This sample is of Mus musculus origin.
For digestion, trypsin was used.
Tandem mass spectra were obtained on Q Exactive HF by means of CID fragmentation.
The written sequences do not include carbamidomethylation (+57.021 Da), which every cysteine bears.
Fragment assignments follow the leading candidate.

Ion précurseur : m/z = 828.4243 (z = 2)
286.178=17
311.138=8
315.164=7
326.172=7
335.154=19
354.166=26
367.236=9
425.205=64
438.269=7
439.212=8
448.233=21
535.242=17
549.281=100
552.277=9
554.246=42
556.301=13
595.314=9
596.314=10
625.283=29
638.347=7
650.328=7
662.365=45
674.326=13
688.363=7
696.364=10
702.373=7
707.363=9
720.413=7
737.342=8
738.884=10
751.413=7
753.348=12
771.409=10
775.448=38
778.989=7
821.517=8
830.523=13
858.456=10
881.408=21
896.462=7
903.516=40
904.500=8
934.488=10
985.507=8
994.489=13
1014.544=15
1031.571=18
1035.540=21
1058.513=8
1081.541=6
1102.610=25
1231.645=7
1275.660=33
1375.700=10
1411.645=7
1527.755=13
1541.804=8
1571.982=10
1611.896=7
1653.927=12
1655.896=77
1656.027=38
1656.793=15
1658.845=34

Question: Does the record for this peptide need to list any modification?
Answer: Yes. To report: cyclisation to pyroglutamate on the N-terminus.

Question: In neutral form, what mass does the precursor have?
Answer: The expression (m/z − 1.00728) × 2 evaluates to 1654.834 Da.

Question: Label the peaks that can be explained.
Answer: 335.15: y2 +CR, 448.23: y3 +I, 549.28: y4 +T, 662.37: y5 +I, 775.45: y6 +L, 903.52: y7 +Q, 1031.57: y8 +Q, 1102.61: y9 +A, 1231.65: y10 +E, 354.17: b3 +(pyro)-QEI, 425.21: b4 +A, 554.25: b5 +E, 625.28: b6 +A, 753.35: b7 +Q, 881.41: b8 +Q, 994.49: b9 +L, 1014.54: y8-NH3, 326.17: a3

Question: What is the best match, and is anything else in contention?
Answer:
#1 (pyro)-QEIAEAQQLITICR, probability 99%

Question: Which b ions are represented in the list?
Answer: b3, b4, b5, b6, b7, b8 and b9.

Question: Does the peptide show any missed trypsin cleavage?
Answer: No.

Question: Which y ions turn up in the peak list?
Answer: y2, y3, y4, y5, y6, y7, y8, y9 and y10.

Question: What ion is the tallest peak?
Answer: The peak at m/z 549.281 belongs to y4, i.e. the last 4 residues (TICR), charge 1+.